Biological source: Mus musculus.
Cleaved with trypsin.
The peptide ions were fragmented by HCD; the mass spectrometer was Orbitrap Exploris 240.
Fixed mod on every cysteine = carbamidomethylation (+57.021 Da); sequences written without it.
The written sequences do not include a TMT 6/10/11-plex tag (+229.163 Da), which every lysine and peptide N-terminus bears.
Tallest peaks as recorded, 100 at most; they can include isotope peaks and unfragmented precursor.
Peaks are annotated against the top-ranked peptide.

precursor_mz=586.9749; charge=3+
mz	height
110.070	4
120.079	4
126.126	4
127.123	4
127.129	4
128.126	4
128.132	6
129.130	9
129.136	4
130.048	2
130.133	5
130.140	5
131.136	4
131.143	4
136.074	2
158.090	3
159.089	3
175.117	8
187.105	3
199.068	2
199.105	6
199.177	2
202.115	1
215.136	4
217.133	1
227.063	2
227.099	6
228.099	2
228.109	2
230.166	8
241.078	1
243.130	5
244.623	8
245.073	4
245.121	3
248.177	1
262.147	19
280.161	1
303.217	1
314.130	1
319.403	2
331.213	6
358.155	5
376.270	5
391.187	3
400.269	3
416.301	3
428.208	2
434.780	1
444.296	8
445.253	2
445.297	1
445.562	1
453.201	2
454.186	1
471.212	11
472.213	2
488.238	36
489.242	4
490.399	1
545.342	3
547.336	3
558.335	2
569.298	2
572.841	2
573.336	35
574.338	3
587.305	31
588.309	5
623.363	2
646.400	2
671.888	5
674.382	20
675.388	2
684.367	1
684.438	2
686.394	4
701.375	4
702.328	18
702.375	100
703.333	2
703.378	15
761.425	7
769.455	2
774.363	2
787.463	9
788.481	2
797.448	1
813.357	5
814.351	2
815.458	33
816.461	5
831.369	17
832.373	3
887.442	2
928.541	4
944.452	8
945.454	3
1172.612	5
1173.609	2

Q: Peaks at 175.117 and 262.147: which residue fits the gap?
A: The two peaks differ by 87.030; this matches serine (S), residue mass 87.032.

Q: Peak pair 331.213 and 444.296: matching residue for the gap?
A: The two peaks differ by 113.083; this matches leucine or isoleucine (L/I), residue mass 113.084.

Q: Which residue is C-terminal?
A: Arginine (R).

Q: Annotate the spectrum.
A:
y1	175.117
y2	262.147
y3	391.187
y4	488.238
y4 2+	244.623
y6	702.328
y7	831.369
y8	944.452
b1	331.213
b2	444.296
b3	573.336
b4	702.375
b5	815.458
b6	928.541
b8	1172.612
y1-NH3	158.090
y2-NH3	245.121
y4-NH3	471.212
y5-H2O	569.298
y7-H2O	813.357
b4-H2O	684.367
b5-H2O	797.448
a1	303.217
a2	416.301
a3	545.342
a4	674.382
a5	787.463
PE-CO internal	199.105
LE-CO internal	215.136
ED-H2O internal	227.063
PE internal	227.099
LE internal	243.130
ED internal	245.073
PES internal	314.130
LED internal	358.155
cleaved tag	230.166
reporter ion	126.126
reporter ion	127.123
reporter ion	127.129
reporter ion	128.126
reporter ion	128.132
reporter ion	129.130
reporter ion	129.136
reporter ion	130.133
reporter ion	130.140
reporter ion	131.136
reporter ion	131.143
b2 M+1	445.297
y4-NH3 M+1	472.213
y4 M+1	489.242
b3 M+1	574.338
a4 M+1	675.388
y6 M+1	703.333
b4 M+1	703.378
b5 M+1	816.461
y7 M+1	832.373
y8 M+1	945.454
b8 M+1	1173.609

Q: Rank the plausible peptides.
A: TLEEILEDVPESR [99%]

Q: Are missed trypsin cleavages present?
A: Zero.

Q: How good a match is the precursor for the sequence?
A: m/z calculated: 586.9823. Resulting error: -12.6 ppm.

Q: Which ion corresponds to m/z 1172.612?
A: The ion b8 gives the peak at m/z 1172.612; it corresponds to the first 8 residues (TLEEILED), charge 1+.

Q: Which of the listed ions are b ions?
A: b1, b2, b3, b4, b5, b6 and b8.